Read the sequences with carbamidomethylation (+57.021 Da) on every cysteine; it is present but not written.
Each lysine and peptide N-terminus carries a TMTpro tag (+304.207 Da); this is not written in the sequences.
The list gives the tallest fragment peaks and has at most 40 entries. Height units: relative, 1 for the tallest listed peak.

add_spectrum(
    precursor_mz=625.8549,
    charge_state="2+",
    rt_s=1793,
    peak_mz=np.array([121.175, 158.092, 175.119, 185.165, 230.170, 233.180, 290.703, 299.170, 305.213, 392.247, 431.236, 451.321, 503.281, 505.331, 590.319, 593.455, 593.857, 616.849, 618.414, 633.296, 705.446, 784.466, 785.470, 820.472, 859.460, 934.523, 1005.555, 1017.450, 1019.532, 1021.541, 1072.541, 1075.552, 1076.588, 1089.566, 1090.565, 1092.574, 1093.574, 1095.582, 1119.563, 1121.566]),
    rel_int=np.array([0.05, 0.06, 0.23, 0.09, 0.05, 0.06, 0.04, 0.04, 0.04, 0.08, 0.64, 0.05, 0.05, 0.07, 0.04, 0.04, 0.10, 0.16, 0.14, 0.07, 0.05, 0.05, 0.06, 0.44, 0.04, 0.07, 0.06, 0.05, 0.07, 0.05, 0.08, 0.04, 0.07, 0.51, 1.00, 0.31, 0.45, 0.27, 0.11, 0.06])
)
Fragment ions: 175.119 = y1; 431.236 = y4; 633.296 = y6; 859.460 = y8; 392.247 = b1; 505.331 = b2; 618.414 = b3; 705.446 = b4; 820.472 = b5; 934.523 = b6; 1005.555 = b7; 1076.588 = b8; 158.092 = y1-17; 616.849 = precursor-18^2; 305.213 = tag ion
Best candidate: SLISDNAAR
Confidence: almost certain
Other possibilities: none close
Share of listed intensity explained: 37% | Protein's organism: Mus musculus

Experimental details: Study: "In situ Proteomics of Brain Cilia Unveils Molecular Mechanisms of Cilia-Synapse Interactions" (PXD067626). Sampled organism(s): Mus musculus. Sample details: extract: streptavidin-enriched biotinylated proteins; fraction: fraction 11. The peptides result from digestion with trypsin. The peptide ions were fragmented by HCD.